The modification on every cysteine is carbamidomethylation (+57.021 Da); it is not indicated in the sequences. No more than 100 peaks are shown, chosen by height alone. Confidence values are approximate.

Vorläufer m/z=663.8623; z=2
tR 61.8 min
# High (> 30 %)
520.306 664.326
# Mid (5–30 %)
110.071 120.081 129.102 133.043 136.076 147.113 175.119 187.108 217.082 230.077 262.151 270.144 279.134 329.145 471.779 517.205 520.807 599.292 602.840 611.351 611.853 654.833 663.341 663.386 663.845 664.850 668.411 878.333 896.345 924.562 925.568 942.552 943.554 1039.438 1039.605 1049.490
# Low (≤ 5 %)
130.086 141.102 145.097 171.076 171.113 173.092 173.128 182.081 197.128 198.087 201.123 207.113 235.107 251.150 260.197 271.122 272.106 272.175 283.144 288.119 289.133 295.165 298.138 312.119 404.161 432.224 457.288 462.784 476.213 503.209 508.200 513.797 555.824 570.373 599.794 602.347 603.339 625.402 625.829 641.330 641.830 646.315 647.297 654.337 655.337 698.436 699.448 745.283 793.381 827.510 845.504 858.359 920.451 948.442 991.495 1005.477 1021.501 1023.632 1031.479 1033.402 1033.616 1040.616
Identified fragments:
| m/z | ion |
|---|---|
| 120.081 | immonium F |
| 175.119 | y1 |
| 217.082 | b2 |
| 272.175 | y2 |
| 288.119 | b3 |
| 457.288 | y4 |
| 471.779 | y8^2+ |
| 520.306 | y9^2+ |
| 520.807 | y9^2+ M+1 |
| 555.824 | y10^2+ |
| 570.373 | y5 |
| 698.436 | y6 |
| 845.504 | y7 |
| 942.552 | y8 |
| 943.554 | y8 M+1 |
| 1039.605 | y9 |
| 1040.616 | y9 M+1 |
Ranking: {"TDAPPFQLGKPR": 0.99}
Modifications: none | Mass error: +0.6 ppm | Share of listed intensity explained: 23% | Bond coverage: 9 of 11 | Protein match: Sidoreflexin (SFXN5, A0A3Q1MSZ0) | Taxon: Bos taurus | Peptide ends: one end was not made by the enzyme

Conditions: Species of origin: Bos taurus. Limited proteolysis coupled to mass spectrometry (LiP-MS) was used to map structural changes in the rod cyclic nucleotide-gated channel when it binds calmodulin, directly in native bovine rod outer segment membranes. Membrane suspensions were incubated with increasing amounts of calmodulin (0-3 ug) and briefly digested with proteinase K (LiP), or mock-treated with water as trypsin-only controls, in quadruplicates. Sample conditions: material: rod outer segment membranes. The sample was digested using trypsin. Spectra were acquired by HCD fragmentation; the instrument was Orbitrap Exploris 480.